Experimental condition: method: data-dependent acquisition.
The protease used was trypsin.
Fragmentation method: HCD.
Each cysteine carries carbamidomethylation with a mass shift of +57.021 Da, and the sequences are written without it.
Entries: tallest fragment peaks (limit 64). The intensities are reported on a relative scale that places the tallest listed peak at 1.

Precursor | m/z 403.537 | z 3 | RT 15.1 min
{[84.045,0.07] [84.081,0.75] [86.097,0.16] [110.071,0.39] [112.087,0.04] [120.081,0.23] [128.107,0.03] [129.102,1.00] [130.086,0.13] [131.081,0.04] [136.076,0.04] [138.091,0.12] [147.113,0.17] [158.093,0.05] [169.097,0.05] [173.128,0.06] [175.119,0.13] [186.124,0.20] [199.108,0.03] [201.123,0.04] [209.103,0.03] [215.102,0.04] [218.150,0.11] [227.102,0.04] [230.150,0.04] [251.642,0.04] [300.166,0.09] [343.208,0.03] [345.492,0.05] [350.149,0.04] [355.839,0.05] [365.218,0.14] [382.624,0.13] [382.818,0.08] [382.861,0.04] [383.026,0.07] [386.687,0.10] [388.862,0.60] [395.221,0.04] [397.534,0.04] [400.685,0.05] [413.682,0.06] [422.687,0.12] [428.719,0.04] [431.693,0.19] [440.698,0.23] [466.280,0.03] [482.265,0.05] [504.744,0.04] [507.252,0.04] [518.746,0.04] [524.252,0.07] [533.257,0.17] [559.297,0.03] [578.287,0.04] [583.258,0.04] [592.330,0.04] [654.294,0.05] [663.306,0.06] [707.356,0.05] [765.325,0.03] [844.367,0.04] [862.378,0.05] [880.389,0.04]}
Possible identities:
1) VTKPEAGHFAK and an aluminium ion in place of three protons (+23.958 Da), position not fixed by the fragments (prob. 0.90)
What each peak is: 129.10 (y1-H2O) | 84.08 (immonium K-NH3) | 110.07 (immonium H) | 120.08 (immonium F) | 440.70 (y8++) | 431.69 (y8-H2O++) | 147.11 (y1) | 365.22 (y3) | 130.09 (y1-NH3) | 218.15 (y2) | 173.13 (a2) | 862.38 (y8-H2O) | 397.53 (precursor-H2O+++) | 504.74 (y9++) | 880.39 (y8) | 251.64 (y4++) | 201.12 (b2) | 765.33 (y7-H2O) | 559.30 (y5)